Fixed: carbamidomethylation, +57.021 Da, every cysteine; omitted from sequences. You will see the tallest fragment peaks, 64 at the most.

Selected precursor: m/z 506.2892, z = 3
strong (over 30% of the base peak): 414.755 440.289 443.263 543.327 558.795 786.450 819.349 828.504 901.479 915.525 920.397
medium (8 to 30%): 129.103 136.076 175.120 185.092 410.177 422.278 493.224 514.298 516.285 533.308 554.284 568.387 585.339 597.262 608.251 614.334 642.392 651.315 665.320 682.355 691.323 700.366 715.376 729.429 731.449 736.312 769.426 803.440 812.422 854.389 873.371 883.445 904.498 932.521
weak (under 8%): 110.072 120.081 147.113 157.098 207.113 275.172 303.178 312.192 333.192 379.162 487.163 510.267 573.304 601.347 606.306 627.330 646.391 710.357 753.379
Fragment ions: 147.11 y1; 275.17 y3; 443.26 y5; 514.30 y6; 585.34 y7; 533.31 b4; 646.39 b5; 932.52 b8; 129.10 y1-H2O; 516.29 b4-NH3; 729.43 b6-H2O; 786.45 b7-H2O; 136.08 immonium Y
Rank 1: KYLQLTGQAAPAAGK - firm, 99%
Molecular formula: C68H113N19O20 | Theoretical neutral mass: 1515.8409 Da | Cleavages seen: 7 of 14 | Protein: Prefoldin subunit 2 (BN1205_014200, A0A0F7UTS9) | Location: 134-148 | Protein's organism: Toxoplasma gondii | Neutral mass: 1515.846 Da

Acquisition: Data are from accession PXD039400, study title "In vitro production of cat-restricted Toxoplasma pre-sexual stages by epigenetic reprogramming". The study's record names Homo sapiens and Toxoplasma gondii RH. Sample conditions: strain: RH AP2XII-1 mAID / AP2XI-2 mAID; material: infected human foreskin fibroblast cells; genotype: AP2XII-1 and AP2XI-2 conditional double knockdown (auxin-inducible degron); treatment: indole-3-acetic acid (AP2 depletion); time: 48 h; medium: DMEM with 10% fetal bovine serum. Digestion protease: trypsin. Instrument of acquisition: Q Exactive HF.